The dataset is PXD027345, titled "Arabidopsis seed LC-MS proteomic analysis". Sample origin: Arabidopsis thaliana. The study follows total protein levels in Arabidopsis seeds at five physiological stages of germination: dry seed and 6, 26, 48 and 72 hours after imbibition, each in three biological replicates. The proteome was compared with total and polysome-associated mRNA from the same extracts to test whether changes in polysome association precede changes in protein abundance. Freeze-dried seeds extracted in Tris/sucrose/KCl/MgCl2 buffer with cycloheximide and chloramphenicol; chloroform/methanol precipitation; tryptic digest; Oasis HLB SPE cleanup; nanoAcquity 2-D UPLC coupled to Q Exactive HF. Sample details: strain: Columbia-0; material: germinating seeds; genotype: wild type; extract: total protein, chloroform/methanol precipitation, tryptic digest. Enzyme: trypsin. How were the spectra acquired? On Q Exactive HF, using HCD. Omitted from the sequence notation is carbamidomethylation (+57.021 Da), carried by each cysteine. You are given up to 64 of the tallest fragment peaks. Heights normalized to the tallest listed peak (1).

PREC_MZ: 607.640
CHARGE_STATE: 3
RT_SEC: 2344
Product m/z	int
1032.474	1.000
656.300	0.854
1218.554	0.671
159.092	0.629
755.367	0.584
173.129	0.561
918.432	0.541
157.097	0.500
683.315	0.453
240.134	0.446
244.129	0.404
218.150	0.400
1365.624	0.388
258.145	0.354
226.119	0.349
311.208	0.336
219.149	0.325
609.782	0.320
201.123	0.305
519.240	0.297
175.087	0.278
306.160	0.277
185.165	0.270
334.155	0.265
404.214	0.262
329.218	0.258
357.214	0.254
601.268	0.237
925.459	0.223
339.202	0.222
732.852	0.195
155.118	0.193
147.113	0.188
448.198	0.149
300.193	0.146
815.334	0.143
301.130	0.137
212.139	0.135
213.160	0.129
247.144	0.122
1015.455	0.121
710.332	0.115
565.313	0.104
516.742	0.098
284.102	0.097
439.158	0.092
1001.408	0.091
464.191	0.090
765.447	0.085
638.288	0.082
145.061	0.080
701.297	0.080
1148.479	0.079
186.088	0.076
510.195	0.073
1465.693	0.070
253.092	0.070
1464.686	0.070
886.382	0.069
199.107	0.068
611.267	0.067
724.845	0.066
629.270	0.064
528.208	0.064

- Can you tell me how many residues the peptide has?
  Its length is 16 residues.

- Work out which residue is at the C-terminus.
  K, lysine.

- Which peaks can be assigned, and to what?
  y1 +K	147.113
y2 +A	218.150
y4 +GE	404.214
y5 +D	519.240
y6 +H	656.300
y7 +V	755.367
y8 +Y	918.432
y9 +N	1032.474
y9++	516.742
y10 +W	1218.554
y10++	609.782
y11 +F	1365.624
y11++	683.315
y12 +V	1464.686
y12++	732.852
b2 +VG	157.097
b3 +S	244.129
b4 +I	357.214
y2-NH3	201.123
y6-H2O	638.288
y9-NH3	1015.455
y10-NH3++	601.268
b3-H2O	226.119
b4-H2O	339.202
a4	329.218
int GS	145.061
int IV-CO	185.165
int IV	213.160
int VF-CO	219.149
int GSI-H2O	240.134
int VF	247.144
int HD	253.092
int GSI	258.145
int SIV	300.193
int WN	301.130
int FW-CO	306.160
int FW	334.155
int HDGE	439.158
int FWN	448.198
int WNY	464.191
imm W	159.092
y12 iso1	1465.693

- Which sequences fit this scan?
  VGSIVFWNYVHDGEAK [secure, 99%]